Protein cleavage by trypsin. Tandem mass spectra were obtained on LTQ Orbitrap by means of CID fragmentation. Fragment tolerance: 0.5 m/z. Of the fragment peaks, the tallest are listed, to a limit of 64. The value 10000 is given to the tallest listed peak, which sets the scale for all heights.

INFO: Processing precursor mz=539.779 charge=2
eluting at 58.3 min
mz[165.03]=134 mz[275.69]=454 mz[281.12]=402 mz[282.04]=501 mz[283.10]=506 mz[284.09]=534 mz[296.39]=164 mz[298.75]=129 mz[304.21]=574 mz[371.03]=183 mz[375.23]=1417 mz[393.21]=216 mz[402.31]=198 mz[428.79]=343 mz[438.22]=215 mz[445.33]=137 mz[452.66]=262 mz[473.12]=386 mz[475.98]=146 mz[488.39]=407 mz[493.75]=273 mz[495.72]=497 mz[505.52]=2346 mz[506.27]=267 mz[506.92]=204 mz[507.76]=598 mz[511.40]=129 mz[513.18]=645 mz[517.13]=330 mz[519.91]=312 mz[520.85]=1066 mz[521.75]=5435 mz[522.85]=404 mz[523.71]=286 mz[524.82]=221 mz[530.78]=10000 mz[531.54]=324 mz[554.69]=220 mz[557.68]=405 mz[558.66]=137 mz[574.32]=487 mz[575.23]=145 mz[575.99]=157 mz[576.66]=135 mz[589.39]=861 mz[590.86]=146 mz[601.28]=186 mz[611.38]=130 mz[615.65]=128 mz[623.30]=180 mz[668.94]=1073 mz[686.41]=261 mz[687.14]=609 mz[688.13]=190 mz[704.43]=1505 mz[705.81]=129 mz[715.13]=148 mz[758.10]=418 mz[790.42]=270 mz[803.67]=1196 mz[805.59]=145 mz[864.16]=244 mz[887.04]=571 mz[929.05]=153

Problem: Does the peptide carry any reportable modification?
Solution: No reportable modification.

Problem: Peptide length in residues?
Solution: 9 amino acid residues.

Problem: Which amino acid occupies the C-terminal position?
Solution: Arginine, i.e. R.

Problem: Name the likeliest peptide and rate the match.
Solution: QFVDTLAER
Confidence: 99%
Also possible: none found

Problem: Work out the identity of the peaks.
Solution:
- 304.21: y2
- 375.23: y3 or b3
- 488.39: y4
- 530.78: prec-H2O 2+
- 574.32: b5-NH3
- 575.23: b5-NH3 isotope
- 589.39: y5
- 704.43: y6 or b6
- 803.67: y7

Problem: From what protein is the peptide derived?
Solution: Response regulator (Defa_17200, A0ABQ0E978), residues 16 to 24.

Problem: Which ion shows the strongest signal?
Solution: mz=530.78; ion=prec-H2O 2+; description=the whole peptide after loss of water